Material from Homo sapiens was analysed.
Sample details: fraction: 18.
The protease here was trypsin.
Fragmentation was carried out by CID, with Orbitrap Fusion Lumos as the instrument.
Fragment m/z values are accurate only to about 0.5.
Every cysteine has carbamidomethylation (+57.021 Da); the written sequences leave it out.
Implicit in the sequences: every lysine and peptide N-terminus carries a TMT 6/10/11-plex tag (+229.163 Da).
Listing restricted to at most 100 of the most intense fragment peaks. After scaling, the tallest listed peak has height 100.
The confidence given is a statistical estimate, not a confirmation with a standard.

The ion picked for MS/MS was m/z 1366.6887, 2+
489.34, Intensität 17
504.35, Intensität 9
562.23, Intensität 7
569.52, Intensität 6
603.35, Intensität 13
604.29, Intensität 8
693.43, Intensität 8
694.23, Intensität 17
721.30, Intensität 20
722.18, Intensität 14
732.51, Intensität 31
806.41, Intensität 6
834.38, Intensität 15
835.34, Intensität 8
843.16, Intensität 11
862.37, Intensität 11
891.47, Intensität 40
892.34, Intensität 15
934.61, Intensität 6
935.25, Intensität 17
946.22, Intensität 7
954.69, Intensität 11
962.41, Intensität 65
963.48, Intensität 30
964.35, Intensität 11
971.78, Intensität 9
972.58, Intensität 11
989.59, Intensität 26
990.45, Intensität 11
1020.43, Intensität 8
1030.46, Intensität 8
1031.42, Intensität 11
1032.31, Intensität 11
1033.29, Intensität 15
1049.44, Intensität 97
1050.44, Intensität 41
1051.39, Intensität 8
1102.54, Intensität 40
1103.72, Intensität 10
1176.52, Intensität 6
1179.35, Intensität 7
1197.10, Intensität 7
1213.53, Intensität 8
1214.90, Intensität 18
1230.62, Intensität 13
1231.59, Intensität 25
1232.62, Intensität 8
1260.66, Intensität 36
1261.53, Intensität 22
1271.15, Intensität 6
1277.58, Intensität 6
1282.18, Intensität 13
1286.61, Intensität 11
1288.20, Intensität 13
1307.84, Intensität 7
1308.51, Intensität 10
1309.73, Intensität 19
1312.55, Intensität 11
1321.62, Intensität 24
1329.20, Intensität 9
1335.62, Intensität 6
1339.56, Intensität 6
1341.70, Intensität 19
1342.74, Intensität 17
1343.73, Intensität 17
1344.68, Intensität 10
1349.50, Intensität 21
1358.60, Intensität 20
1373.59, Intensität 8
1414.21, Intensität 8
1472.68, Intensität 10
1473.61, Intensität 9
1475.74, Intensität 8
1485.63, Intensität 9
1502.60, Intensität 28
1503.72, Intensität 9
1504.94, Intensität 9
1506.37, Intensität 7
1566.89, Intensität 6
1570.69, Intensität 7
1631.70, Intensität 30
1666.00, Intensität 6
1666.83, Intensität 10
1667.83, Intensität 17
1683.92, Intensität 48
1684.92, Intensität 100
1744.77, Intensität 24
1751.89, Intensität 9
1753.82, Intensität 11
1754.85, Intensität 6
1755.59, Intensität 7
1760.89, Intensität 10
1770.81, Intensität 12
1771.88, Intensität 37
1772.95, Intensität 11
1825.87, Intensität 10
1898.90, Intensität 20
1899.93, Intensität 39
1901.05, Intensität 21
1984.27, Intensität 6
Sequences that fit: {"NCGCLGASPNLEQLQEENLK": "99%"}
Molecular formula: C108[13C]8H192N30[15N]2O39S2; Mass error: -1.7 ppm; Matched intensity: 49%; Cleavages seen: 14 of 19; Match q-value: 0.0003; Protein's organism: Homo sapiens; Precursor neutral mass: 2731.363 Da; Stretches of unproven order: N1-C2, G3-C4, P9-N10, Q15-E16, L19-K20
Annotation: 1049.44 b8+, 962.41 b7+, 1683.92 y12+, 1050.44 b8+ isotope, 1102.54 y7+, 891.47 b6+, 1260.66 b10+, 732.51 y4+, 963.48 b7+ isotope, 1502.60 b12+, 989.59 y6+, 1261.53 b10+ isotope, 1898.90 y15+, 721.30 b4+, 1341.70 y9-H2O+, 1342.74 y9-H2O+ isotope, 489.34 y2+, 834.38 b5+, 892.34 b6+ isotope, 1230.62 y8+, 603.35 y3+, 1770.81 y13+, 1032.31 b8-NH3+, 972.58 y6-NH3+, 1031.42 b8-H2O+, 990.45 y6+ isotope, 1666.83 y12-NH3+, 1472.68 y10+, 1103.72 y7+ isotope, 1503.72 b12+ isotope, 1473.61 y10+ isotope, 1485.63 b12-NH3+, 504.35 b2+, 835.34 b5+ isotope, 1373.59 b11+, 693.43 a4+, 1666.00 y12-H2O+, 934.61 a7+, 806.41 a5+